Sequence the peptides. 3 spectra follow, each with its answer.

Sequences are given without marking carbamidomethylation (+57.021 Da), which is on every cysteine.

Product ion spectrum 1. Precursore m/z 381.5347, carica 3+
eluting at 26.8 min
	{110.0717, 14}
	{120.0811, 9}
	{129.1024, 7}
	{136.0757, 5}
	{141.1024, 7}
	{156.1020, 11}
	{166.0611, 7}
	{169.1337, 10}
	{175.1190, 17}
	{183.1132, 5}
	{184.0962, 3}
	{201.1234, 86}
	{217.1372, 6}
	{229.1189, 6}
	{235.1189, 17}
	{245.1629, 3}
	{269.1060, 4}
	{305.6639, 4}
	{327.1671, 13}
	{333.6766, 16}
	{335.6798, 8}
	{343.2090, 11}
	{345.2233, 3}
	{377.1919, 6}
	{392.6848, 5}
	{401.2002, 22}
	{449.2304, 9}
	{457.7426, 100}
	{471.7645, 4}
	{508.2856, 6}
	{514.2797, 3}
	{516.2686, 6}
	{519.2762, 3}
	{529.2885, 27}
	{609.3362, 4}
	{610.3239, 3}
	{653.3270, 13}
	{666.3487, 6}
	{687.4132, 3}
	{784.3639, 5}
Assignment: DILMHRW[Oxidation]R
Assignment confidence: 90%
Monoisotopic mass: 1141.5815 Da
Mass error: +0.7 ppm
Protein: Cytosolic non-specific dipeptidase (CNDP2, Q96KP4)
Position in protein: 303-310
Species: Homo sapiens
Assigned peaks: 110.0717 -> Imm-H; 175.1190 -> y1+; 201.1234 -> a2+; 229.1189 -> b2+; 269.1060 -> int MH; 327.1671 -> y4-NH3++; 335.6798 -> y4++; 377.1919 -> y2+; 392.6848 -> y5-NH3++; 401.2002 -> y5++; 449.2304 -> y6-NH3++; 457.7426 -> y6++; 514.2797 -> y7++; 516.2686 -> y3-NH3+; 653.3270 -> y4-NH3+; 784.3639 -> y5-NH3+

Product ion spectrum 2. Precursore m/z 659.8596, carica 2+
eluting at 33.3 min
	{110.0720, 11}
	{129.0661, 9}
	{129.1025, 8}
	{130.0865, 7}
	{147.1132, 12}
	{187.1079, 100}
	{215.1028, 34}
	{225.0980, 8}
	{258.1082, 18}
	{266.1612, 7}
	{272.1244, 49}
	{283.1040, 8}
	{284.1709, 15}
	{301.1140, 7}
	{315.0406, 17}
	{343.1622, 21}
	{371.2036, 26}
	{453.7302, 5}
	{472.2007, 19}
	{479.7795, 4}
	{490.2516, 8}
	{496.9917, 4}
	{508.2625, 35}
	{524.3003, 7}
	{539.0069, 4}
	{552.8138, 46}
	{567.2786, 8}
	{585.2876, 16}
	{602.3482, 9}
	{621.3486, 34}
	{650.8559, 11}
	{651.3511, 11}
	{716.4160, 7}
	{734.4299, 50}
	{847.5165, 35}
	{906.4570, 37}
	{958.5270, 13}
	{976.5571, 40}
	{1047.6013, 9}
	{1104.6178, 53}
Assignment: DVGAQ[Deamidated]ILLHSHK
Assignment confidence: 99%
Monoisotopic mass: 1317.7041 Da
Mass error: +0.4 ppm
Protein: Cytosolic non-specific dipeptidase (CNDP2, Q96KP4)
Position in protein: 290-301
Species: Homo sapiens
Assigned peaks: 110.0720 -> Imm-H; 129.0661 -> int GA; 129.1025 -> y1-H2O+; 130.0865 -> y1-NH3+; 147.1132 -> y1+; 187.1079 -> a2+; 215.1028 -> b2+; 225.0980 -> int HS; 258.1082 -> int GAQ[Deamidated]; 266.1612 -> y2-H2O+; 272.1244 -> b3+; 284.1709 -> y2+; 343.1622 -> b4+; 371.2036 -> y3+; 472.2007 -> b5+; 479.7795 -> y8-H2O++; 490.2516 -> y4-H2O+; 508.2625 -> y4+; 524.3003 -> y9++; 552.8138 -> y10++; 567.2786 -> b6-H2O+; 585.2876 -> b6+; 602.3482 -> y11++; 621.3486 -> y5+; 650.8559 -> prec-H2O++; 651.3511 -> prec-NH3++; 716.4160 -> y6-H2O+; 734.4299 -> y6+; 847.5165 -> y7+; 976.5571 -> y8+; 1047.6013 -> y9+; 1104.6178 -> y10+

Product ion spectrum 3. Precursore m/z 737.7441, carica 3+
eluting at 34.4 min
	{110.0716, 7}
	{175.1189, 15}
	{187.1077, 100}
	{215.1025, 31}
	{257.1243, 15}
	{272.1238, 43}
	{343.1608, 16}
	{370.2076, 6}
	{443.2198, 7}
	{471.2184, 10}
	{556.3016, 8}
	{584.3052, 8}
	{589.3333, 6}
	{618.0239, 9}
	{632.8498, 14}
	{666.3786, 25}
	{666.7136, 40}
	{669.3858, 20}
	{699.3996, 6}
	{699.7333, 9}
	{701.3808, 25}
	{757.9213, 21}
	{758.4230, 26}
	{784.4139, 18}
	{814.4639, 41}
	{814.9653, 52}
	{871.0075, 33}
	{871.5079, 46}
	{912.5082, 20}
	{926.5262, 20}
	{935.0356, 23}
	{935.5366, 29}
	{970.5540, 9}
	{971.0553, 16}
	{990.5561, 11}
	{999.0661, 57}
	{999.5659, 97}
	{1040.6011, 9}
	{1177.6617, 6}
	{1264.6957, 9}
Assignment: DVGAQILLHSHKKDILMHR
Assignment confidence: 99%
Monoisotopic mass: 2210.2106 Da
Mass error: -0.1 ppm
Protein: Cytosolic non-specific dipeptidase (CNDP2, Q96KP4)
Position in protein: 290-308
Species: Homo sapiens
Assigned peaks: 110.0716 -> Imm-H; 175.1189 -> y1+; 187.1077 -> a2+; 215.1025 -> b2+; 257.1243 -> int GAQ; 272.1238 -> b3+; 343.1608 -> b4+; 370.2076 -> int GAQI; 443.2198 -> y3+; 471.2184 -> b5+; 556.3016 -> y4+; 584.3052 -> b6+; 589.3333 -> y9++; 632.8498 -> y10++; 666.3786 -> y17+++; 666.7136 -> y17+++ 13C; 669.3858 -> y5+; 699.3996 -> y18+++; 699.7333 -> y18+++ 13C; 701.3808 -> y11++; 757.9213 -> y12++; 758.4230 -> y12++ 13C; 784.4139 -> y6+; 814.4639 -> y13++; 814.9653 -> y13++ 13C; 871.0075 -> y14++; 871.5079 -> y14++ 13C; 912.5082 -> y7+; 926.5262 -> y15-NH3++; 935.0356 -> y15++; 935.5366 -> y15++ 13C; 970.5540 -> y16++; 971.0553 -> y16++ 13C; 990.5561 -> y17-NH3++; 999.0661 -> y17++; 999.5659 -> y17++ 13C; 1040.6011 -> y8+; 1177.6617 -> y9+; 1264.6957 -> y10+

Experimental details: Species sampled: Homo sapiens. The digestion used trypsin. Peptide fragmentation: HCD.